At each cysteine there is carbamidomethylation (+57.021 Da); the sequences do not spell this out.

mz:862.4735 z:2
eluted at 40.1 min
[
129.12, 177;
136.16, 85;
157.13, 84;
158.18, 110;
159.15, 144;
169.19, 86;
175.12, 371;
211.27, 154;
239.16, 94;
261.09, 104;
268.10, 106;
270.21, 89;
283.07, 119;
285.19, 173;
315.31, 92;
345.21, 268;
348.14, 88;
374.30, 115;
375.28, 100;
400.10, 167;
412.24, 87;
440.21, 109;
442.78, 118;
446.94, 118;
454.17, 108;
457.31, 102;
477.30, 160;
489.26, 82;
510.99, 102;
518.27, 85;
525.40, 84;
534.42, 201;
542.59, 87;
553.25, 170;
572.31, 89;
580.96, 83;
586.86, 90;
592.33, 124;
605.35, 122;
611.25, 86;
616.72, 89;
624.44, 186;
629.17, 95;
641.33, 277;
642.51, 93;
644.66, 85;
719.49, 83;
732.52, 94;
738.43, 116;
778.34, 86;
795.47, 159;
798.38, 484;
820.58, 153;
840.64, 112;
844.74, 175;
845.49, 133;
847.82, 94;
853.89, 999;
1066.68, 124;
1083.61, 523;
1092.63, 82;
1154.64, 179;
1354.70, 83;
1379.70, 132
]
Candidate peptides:
1) RVNSLAPGPISGTEGLR (99%)
PTMs: none | Monoisotopic mass: 1722.9377 Da | Cleavages seen: 11 of 16 | Measured neutral mass: 1722.932 Da
Fragment ions:
  129.12 a1+
  157.13 y1-H2O+
  175.12 y1+
  239.16 b2-NH3+
  270.21 y2-H2O+
  345.21 y3+
  440.21 b4-NH3+
  446.94 b9++
  457.31 b4+
  553.25 b5-NH3+
  624.44 b6-NH3+
  641.33 b6+
  642.51 b6+ M+1
  719.49 y7+
  738.43 b7+
  778.34 b8-NH3+
  795.47 b8+
  853.89 precursor-H2O++
  1083.61 y11+
  1092.63 b11+
  1154.64 y12+
  1354.70 y14+
  1379.70 b14+

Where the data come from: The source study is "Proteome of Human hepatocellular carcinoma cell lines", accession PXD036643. The sample is from Homo sapiens. The sample: run type: fraction series; strain: HCCLM3; material: cultured cells; health: hepatocellular carcinoma; medium: DMEM with 10% fetal bovine serum; extract: whole-cell lysate tryptic peptides, high-pH reversed-phase fractionated; fraction: 5. The proteins were cleaved with trypsin. MS2 spectra: HCD, acquired on Q Exactive HF. Low-resolution MS/MS; allow 0.5 m/z on fragment masses.